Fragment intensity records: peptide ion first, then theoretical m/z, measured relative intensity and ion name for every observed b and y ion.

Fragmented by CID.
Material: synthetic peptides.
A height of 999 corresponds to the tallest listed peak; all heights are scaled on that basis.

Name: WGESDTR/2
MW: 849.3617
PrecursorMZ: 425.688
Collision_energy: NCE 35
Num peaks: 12
175.119 180 y1
244.108 446 b2
276.167 732 y2
304.138 22 y5^2
373.151 488 b3
391.194 525 y3
460.183 118 b4
478.226 999 y4
575.210 270 b5
607.268 780 y5
664.290 805 y6
676.257 46 b6

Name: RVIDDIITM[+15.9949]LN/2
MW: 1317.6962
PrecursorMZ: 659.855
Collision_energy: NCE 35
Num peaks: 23
246.145 97 y2
256.177 9 b2
300.161 1 b5^2
369.261 50 b3
393.180 103 y3
413.245 5 b7^2
463.769 15 b8^2
484.288 39 b4
494.228 443 y4
537.287 390 b9^2
593.829 599 b10^2
599.315 50 b5
607.312 182 y5
712.399 309 b6
720.396 28 y6
825.483 999 b7
835.423 20 y7
926.531 274 b8
950.450 46 y8
1063.534 12 y9
1073.566 628 b9
1162.602 1 y10
1186.650 164 b10

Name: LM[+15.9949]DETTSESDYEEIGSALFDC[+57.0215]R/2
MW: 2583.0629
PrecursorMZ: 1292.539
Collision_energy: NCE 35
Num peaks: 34
450.177 44 y3
505.196 14 b4
597.245 102 y4
606.244 14 b5
707.292 24 b6
710.329 172 y5
730.330 13 y12^2
781.366 116 y6
794.324 5 b7
831.359 9 y14^2
868.398 180 y7
895.881 11 y15^2
923.366 51 b8
925.420 999 y8
939.397 9 y16^2
1010.398 13 b9
1038.504 336 y9
1125.425 120 b10
1162.479 12 y20^2
1167.546 264 y10
1296.589 41 y11
1417.531 70 b12
1459.652 189 y12
1546.574 82 b13
1574.679 103 y13
1659.658 233 b14
1661.711 278 y14
1716.679 45 b15
1790.754 90 y15
1803.711 32 b16
1874.748 68 b17
1877.786 134 y16
1978.833 36 y17
1987.833 67 b18

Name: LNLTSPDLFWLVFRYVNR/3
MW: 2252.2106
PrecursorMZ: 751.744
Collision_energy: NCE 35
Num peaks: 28
228.134 77 b2
276.150 3 y4^2
341.218 77 b3
354.201 10 y5^2
388.230 5 y3
442.266 61 b4
477.269 10 y7^2
529.298 31 b5
551.294 19 y4
626.351 9 b6
700.385 27 y10^2
707.395 130 y5
741.378 17 b7
756.927 15 y11^2
814.441 22 y12^2
854.462 17 b8
854.463 17 y6
862.967 451 y13^2
906.483 646 y14^2
953.532 20 y7
957.007 999 y15^2
1001.530 4 b9
1013.549 751 y16^2
1040.057 56 b17^2
1066.616 11 y8
1070.571 109 y17^2
1252.695 6 y9
1300.694 12 b11

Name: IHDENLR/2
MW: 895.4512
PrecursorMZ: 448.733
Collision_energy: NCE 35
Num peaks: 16
175.119 10 y1
251.150 335 b2
266.148 1 y4^2
288.203 5 y2
305.135 1 b5^2
323.661 1 y5^2
361.677 2 b6^2
366.177 47 b3
392.191 999 y6^2
402.246 23 y3
495.220 12 b4
531.289 84 y4
609.263 7 b5
646.315 776 y5
722.347 13 b6
783.374 19 y6

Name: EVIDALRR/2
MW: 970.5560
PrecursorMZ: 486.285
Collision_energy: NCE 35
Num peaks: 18
175.119 271 y1
229.118 225 b2
258.174 999 y4^2
315.688 117 y5^2
331.220 32 y2
342.202 22 b3
372.230 203 y6^2
399.229 5 b7^2
421.764 456 y7^2
444.304 45 y3
457.229 128 b4
515.341 349 y4
528.266 25 b5
630.368 97 y5
641.350 9 b6
743.452 51 y6
797.452 335 b7
842.521 1 y7

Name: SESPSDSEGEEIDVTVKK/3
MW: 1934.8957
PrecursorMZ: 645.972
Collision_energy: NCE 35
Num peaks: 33
217.082 69 b2
238.166 3 y4^2
275.208 2 y2
304.114 37 b3
345.213 6 y6^2
374.276 6 y3
401.167 10 b4
401.755 10 y7^2
466.277 6 y8^2
475.324 6 y4
488.199 7 b5
559.309 17 y10^2
574.392 200 y5
603.226 35 b6
667.346 20 y12^2
689.419 12 y6
690.258 4 b7
768.375 29 y14^2
802.503 7 y7
816.902 491 y15^2
819.300 11 b8
860.418 999 y16^2
876.322 49 b9
895.402 10 b17^2
924.939 7 y17^2
931.546 6 y8
1005.364 3 b10
1060.589 4 y9
1117.610 4 y10
1134.407 2 b11
1247.491 1 b12
1362.518 1 b13
1562.634 1 b15

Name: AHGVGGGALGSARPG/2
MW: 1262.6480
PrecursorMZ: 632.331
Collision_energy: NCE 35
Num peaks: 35
209.103 286 b2
266.125 194 b3
304.151 2 b8^2
329.188 44 y7^2
329.193 44 y3
364.706 1 y8^2
365.193 192 b4
389.204 1 b10^2
393.217 1 y9^2
400.230 40 y4
422.215 81 b5
450.238 7 y11^2
468.238 3 b12^2
479.236 47 b6
487.262 70 y5
499.773 2 y12^2
536.258 48 b7
544.284 290 y6
546.289 426 b13^2
594.815 18 b14^2
596.813 322 y14^2
607.295 106 b8
657.368 146 y7
720.379 196 b9
728.405 66 y8
777.400 68 b10
785.426 112 y9
842.448 197 y10
864.432 43 b11
899.469 851 y11
935.469 41 b12
998.538 189 y12
1055.559 999 y13
1091.570 55 b13
1192.618 1 y14

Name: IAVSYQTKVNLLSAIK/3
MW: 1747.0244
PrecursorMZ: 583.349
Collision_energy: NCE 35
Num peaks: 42
166.121 1 y3^2
185.128 37 b2
260.197 2 y2
266.179 1 y5^2
284.197 13 b3
322.721 1 y6^2
331.234 2 y3
371.229 6 b4
379.742 3 y7^2
418.266 13 y4
429.276 4 y8^2
446.250 6 b8^2
493.324 6 y9^2
495.785 19 b9^2
531.350 24 y5
534.292 7 b5
543.848 18 y10^2
552.806 14 b10^2
607.877 29 y11^2
609.348 17 b11^2
644.434 14 y6
662.351 4 b6
665.890 6 b12^2
689.409 45 y12^2
709.406 4 b13^2
732.925 201 y13^2
744.925 3 b14^2
758.477 39 y7
763.398 4 b7
782.459 999 y14^2
801.467 16 b15^2
817.977 202 y15^2
857.545 11 y8
891.493 10 b8
985.640 1 y9
990.562 5 b9
1086.688 1 y10
1104.605 2 b10
1214.747 1 y11
1217.689 1 b11
1417.805 1 b13
1488.842 1 b14

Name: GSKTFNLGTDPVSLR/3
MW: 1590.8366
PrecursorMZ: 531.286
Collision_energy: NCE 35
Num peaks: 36
175.119 46 y1
188.121 3 y3^2
237.655 21 y4^2
261.140 23 b5^2
273.156 41 b3
286.182 580 y5^2
288.203 42 y2
318.161 19 b6^2
343.695 112 y6^2
374.203 137 b4
375.235 302 y3
394.219 135 y7^2
403.214 136 b8^2
422.730 153 y8^2
453.738 101 b9^2
474.303 210 y4
479.272 62 y9^2
511.251 815 b10^2
521.272 241 b5
536.293 16 y10^2
571.356 999 y5
609.312 85 b12^2
635.315 154 b6
652.828 61 b13^2
660.351 55 y12^2
686.383 205 y6
709.370 51 b14^2
724.399 30 y13^2
748.399 163 b7
787.431 117 y7
805.420 40 b8
844.452 126 y8
906.468 36 b9
957.536 7 y9
1021.495 153 b10
1118.548 2 b11

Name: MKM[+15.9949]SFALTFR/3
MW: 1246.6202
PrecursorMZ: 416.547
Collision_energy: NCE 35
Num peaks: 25
175.119 243 y1
204.093 7 b3^2
212.121 81 y3^2
247.609 23 b4^2
268.663 512 y4^2
304.182 207 y5^2
321.143 213 b5^2
322.187 350 y2
356.661 621 b6^2
377.716 88 y6^2
407.178 634 b3
423.235 999 y3
463.727 279 b8^2
494.210 115 b4
536.319 678 y4
537.262 217 b9^2
558.797 50 y9^2
607.356 165 y5
641.279 295 b5
712.316 557 b6
754.425 8 y6
825.400 42 b7
841.457 1 y7
926.447 2 b8
988.492 1 y8

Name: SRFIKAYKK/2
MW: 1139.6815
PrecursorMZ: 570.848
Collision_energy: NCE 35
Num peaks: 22
244.140 13 b2
255.158 1 y4^2
275.208 26 y2
316.698 1 b5^2
319.205 1 y5^2
352.216 2 b6^2
375.747 1 y6^2
391.209 8 b3
433.748 25 b7^2
438.271 26 y3
449.281 3 y7^2
497.795 999 b8^2
504.293 28 b4
509.308 30 y4
527.332 6 y8^2
632.388 77 b5
637.403 11 y5
703.425 60 b6
750.487 3 y6
866.488 197 b7
897.556 21 y7
994.583 110 b8